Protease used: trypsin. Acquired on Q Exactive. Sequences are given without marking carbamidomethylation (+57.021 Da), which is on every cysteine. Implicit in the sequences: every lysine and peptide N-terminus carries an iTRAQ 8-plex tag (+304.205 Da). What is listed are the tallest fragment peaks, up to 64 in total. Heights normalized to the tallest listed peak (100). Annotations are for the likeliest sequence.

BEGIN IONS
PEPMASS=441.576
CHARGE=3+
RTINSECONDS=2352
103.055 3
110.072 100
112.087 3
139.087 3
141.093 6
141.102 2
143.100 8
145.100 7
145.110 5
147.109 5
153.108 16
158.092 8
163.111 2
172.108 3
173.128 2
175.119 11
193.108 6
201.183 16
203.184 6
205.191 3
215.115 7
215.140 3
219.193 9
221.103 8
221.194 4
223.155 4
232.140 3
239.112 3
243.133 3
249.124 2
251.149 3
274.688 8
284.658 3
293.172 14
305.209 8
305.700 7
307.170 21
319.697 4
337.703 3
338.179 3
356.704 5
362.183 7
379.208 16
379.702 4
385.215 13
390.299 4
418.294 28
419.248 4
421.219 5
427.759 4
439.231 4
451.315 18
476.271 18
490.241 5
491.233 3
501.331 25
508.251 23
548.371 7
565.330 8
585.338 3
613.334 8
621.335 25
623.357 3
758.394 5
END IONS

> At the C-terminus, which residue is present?
Arginine, written R.

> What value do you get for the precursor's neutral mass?
Evaluating 3 × (m/z − 1.00728) gives 1321.706 Da.

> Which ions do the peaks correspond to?
175.119 y1
232.140 y2
379.208 y3
508.251 y4
621.335 y5
758.394 y6
379.702 y6²⁺
418.294 b1
565.330 b2
158.092 y1-NH3
215.115 y2-NH3
362.183 y3-NH3
490.241 y4-H2O
501.331 b2-CH4SO
390.299 a1
215.140 internal LE-CO
223.155 internal HL-CO
243.133 internal LE
251.149 internal HL
110.072 imm(H)
112.087 imm(R-NH3)

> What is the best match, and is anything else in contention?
{"LM[+15.9949]HLEFGR": "very high"}